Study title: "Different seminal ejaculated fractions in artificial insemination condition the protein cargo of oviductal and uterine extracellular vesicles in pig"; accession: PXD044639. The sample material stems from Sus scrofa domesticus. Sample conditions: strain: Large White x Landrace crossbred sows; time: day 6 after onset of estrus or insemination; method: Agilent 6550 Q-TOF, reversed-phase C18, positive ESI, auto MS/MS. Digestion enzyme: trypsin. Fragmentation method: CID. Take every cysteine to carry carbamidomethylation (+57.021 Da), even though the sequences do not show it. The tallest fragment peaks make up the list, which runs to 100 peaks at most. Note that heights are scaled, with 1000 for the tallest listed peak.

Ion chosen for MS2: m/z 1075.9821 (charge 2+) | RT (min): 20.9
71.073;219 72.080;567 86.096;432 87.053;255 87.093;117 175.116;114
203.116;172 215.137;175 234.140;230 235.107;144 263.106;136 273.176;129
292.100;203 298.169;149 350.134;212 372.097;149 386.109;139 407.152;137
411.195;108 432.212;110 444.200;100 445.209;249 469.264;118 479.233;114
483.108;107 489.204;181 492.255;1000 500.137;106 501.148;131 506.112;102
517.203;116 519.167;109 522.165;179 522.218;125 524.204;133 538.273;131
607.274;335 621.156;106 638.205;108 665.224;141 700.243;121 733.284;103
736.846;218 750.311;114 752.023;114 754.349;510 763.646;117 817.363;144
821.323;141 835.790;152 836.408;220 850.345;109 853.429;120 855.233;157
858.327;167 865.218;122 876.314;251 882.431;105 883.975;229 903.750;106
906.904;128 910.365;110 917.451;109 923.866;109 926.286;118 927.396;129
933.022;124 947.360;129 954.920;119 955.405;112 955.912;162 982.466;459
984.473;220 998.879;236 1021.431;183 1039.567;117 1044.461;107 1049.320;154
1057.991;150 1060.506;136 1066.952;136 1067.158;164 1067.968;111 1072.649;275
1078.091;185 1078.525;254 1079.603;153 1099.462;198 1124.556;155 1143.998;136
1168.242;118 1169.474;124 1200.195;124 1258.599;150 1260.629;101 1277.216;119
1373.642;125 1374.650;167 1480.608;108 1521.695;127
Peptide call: LEGGCNFDYIEVFDGPYR
How sure: near certain
Formula: C97H135N23O31S
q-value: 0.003
Measured neutral mass: 2149.950 Da
Order not shown by the fragments: L1-E2, G3-C5, N6-F7, Y9-I10, G15-Y17
Fragment ions: 72.08 is V immonium, 86.10 is L/I immonium, 175.12 is y1, 215.14 is a2, 492.26 is y4, 517.20 is b5, 607.27 is y5, 754.35 is y6, 836.41 is y7-NH3, 853.43 is y7, 876.31 is b8-NH3, 954.92 is y16 2+, 982.47 is y8, 1066.95 is precursor-H2O 2+, 1078.53 is y9-NH3, 1169.47 is b10, 1258.60 is y10, 1373.64 is y11, 1374.65 is y11 isotope